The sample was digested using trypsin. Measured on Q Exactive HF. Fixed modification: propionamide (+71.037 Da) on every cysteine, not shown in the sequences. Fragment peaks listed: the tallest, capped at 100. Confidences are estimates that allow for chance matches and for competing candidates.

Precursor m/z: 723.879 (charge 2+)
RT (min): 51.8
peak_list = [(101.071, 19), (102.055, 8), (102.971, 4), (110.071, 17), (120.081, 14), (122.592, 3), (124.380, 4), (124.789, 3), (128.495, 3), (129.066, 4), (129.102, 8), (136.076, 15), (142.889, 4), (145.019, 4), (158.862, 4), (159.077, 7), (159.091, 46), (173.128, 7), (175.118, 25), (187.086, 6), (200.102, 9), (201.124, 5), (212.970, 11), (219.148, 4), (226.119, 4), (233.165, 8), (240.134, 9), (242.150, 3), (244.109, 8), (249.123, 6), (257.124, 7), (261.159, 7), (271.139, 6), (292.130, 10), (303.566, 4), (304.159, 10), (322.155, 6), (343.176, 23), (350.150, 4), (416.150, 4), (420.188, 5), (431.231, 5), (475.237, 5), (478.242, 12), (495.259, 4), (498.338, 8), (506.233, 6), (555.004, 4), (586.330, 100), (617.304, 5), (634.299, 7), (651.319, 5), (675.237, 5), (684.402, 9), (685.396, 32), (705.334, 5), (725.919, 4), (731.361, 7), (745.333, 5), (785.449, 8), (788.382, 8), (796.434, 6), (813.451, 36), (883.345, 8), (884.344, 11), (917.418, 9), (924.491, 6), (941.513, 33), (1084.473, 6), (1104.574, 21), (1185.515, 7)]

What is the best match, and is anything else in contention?
VGWYQQVPGSGLR
ID confidence: confident, 99%

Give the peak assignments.
imm. Q 101.071, a2+ 129.102, imm. Y 136.076, imm. W 159.091, y1+ 175.118, internal-GW 244.109, internal-QQ 257.124, internal-YQ 292.130, internal-WY-CO 322.155, b3+ 343.176, internal-WY 350.150, internal-YQQ 420.188, a4+ 478.242, b4+ 506.233, y6+ 586.330, b5+ 634.299, y7+ 685.396, b6-NH3+ 745.333, y8-NH3+ 796.434, y8+ 813.451, y9-NH3+ 924.491, y9+ 941.513, y10+ 1104.574

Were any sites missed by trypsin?
Zero.

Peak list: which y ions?
y1, y6, y7, y8, y9 and y10.

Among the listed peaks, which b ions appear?
b3, b4 and b5.

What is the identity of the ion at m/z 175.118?
That's y1+ at m/z 175.118, in other words the last residue (R), charge 1+.